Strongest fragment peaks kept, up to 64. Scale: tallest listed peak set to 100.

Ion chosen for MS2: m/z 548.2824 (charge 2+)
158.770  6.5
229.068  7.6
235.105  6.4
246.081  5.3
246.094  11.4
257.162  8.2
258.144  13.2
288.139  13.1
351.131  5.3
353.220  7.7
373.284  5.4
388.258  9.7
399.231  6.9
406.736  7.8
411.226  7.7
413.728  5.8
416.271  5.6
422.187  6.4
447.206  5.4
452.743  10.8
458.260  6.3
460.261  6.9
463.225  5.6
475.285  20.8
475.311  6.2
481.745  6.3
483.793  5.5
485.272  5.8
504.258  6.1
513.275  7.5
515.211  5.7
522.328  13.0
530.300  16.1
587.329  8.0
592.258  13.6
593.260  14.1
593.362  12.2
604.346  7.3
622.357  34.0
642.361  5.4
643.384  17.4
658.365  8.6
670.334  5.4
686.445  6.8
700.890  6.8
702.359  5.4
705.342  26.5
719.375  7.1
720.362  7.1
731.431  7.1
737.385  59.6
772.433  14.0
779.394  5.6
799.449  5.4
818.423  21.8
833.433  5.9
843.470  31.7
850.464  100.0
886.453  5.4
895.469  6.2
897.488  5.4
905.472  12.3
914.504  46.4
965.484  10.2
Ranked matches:
* AC(+71.04)LDFSLQK (confidence 99%)
Formula: C48H78N12O15S
Error: +6.6 ppm
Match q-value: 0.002
Organism: Homo sapiens
Observed mass: 1094.550 Da
Order taken from the database: A1-C2, L7-K9
Fragment annotation:
246.094 b2
257.162 y2-H2O
258.144 y2-NH3
388.258 y3
458.260 y4-NH3
475.285 y4
604.346 y5-H2O
622.357 y5
719.375 y6-H2O
720.362 y6-NH3
737.385 y6
833.433 y7-NH3
850.464 y7

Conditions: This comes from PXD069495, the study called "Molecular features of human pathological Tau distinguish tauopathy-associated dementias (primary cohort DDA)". The sample was sourced from Homo sapiens. Digestion enzyme: trypsin. Tandem mass spectra were obtained on timsTOF Pro.